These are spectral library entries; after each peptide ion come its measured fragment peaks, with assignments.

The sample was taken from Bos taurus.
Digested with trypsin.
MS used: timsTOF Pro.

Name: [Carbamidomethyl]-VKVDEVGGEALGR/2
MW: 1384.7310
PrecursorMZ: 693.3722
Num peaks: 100
201.0956 31
240.1734 134
256.1698 110
277.1594 32
285.1935 317 b2
295.0645 51
327.2787 33
338.1686 28
345.2272 43 y3
356.2632 21 a3
384.2625 188 b3
416.2624 110 y4
417.6985 39
443.2137 24 VDEV internal
486.3010 24
499.2885 174 b4
510.1665 23
519.2778 36
522.7705 77
523.2961 48
537.0392 22
539.2419 36
544.6706 31
545.2939 21 y5
572.3087 24
576.2651 25
583.3142 28
584.3029 24
584.7689 22
588.2852 28
595.1913 22
602.3240 64 y6
606.3204 43 b12++
611.3140 22 b5-NH3
615.3270 685 y12++
615.8497 36
616.8206 49
620.3156 59
620.8273 26
626.8687 46
628.3274 122 b5
634.8129 23
637.6502 31
639.8110 103
639.8264 19
640.8258 21
641.3378 17 y7-H2O
643.3078 26
650.2992 21
650.3274 24
650.5933 22
654.3949 22
659.2740 39
659.3500 612 y7
665.8539 44
670.8616 186
671.8521 47
675.8671 48
681.3821 21
683.3754 23
683.9993 24
684.3422 21
684.3632 122 precursor-H2O++
684.7845 23
684.7969 26
684.8116 49
686.6711 23
695.3384 44
696.2386 36
696.3720 29
697.4189 23
699.4003 28 a6
711.3818 19
721.2297 31
727.3977 237 b6
727.4504 16
758.4159 318 y8
770.3353 36
784.4272 102 b7
785.4138 27
836.3485 28
869.4664 28
887.4579 177 y9
888.4385 35
890.4432 28
904.3814 24
908.4531 17
913.4169 19
971.4890 26
1001.4118 36
1002.4864 410 y10
1088.4849 16
1099.4846 26
1101.5199 40
1101.5555 999 y11
1109.5554 30
1154.5939 28
1154.6154 28 b11
1186.5337 29
1229.6414 45 y12
Confidence: 0.85

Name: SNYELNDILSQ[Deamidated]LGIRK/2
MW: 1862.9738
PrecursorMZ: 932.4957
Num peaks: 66
283.5796 89
303.2153 316 y2
357.1733 119
402.2738 188
416.3015 495 y3
433.2851 267
443.2303 228
464.1773 109
472.2073 435 ELND internal
486.4717 89
494.1819 435 b4
495.1765 247
496.1895 198
497.7498 129
502.2363 218
512.2526 425
515.2355 198
563.6749 277
569.3832 524 y5-NH3
580.2390 89
586.4014 999 y5
590.2449 455 b5-NH3
630.3942 435
639.3189 425
651.2906 218
697.2770 267
704.2908 208 b6-NH3
716.4431 287
741.9158 89 y13-NH3++
751.4263 257
751.9158 89
785.4005 455
788.8800 277
802.4633 208
802.4857 406 y7
802.4991 89
814.4889 188
831.9619 959 y14++
831.9908 455
832.4739 89
836.3303 376 b7
836.4353 198
859.9424 465
861.4257 178
894.4550 218
897.5621 99 y8-H2O
903.4219 109
915.5621 188 y8
923.4861 218 precursor-H2O++
924.4885 959
928.8087 89
934.4748 455
935.6874 99
935.8904 455
937.3120 99
949.4189 198 b8
950.4269 277
977.4933 316
995.4910 89
1028.6575 524 y9
1046.4946 307
1113.4269 89
1181.6245 247
1221.7019 89
1228.5535 356
1395.8049 89
Confidence: 0.98

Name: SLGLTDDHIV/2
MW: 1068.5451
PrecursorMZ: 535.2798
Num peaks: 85
226.1241 23
231.1118 24
242.1888 50
258.1443 21 b3
301.1117 32
310.2098 10
322.2110 28
343.2369 33
368.1274 34
368.2369 61
376.6823 28
423.2934 46
430.2747 21
441.1772 21
444.8416 24
459.2617 22
469.1670 37 TDDH internal
471.8984 24
476.2119 60
476.7430 12 b9++
494.2558 24
508.3019 36
526.2784 56 precursor-H2O++
526.7606 20 precursor-NH3++
526.7896 35
549.2523 36
556.8316 60
558.3015 11
564.2490 10
569.2928 11 b6-H2O
579.2766 34
582.2522 91
588.3159 17
598.2756 54 y5
601.2659 35
611.2771 87
621.2669 34
629.4028 49
639.2713 209
649.3487 29
654.3181 44
668.6902 22
673.3804 35
684.3298 22 b7-H2O
685.2932 95
685.3800 34
686.9071 25
693.7770 42
699.3060 11
699.3332 347 y6
699.3645 75
700.4261 22
701.3422 21
702.3383 24 b7
702.3760 10
702.3885 22
702.4178 12
703.3864 65
704.3746 42
706.3510 10
724.3672 32
724.3856 69
733.3683 24
734.3442 43
746.3721 22
752.3491 70
752.3665 10
754.3785 10
776.4821 44
801.4489 34
803.4437 21
806.4200 38
812.4113 72 y7
829.3817 25
831.4760 24
840.3878 35
848.4542 21
851.4200 54 y8-H2O
868.4836 11
869.4363 999 y8
898.5110 117
899.4848 20
900.4896 21
901.2673 10
919.3474 10
Confidence: 0.99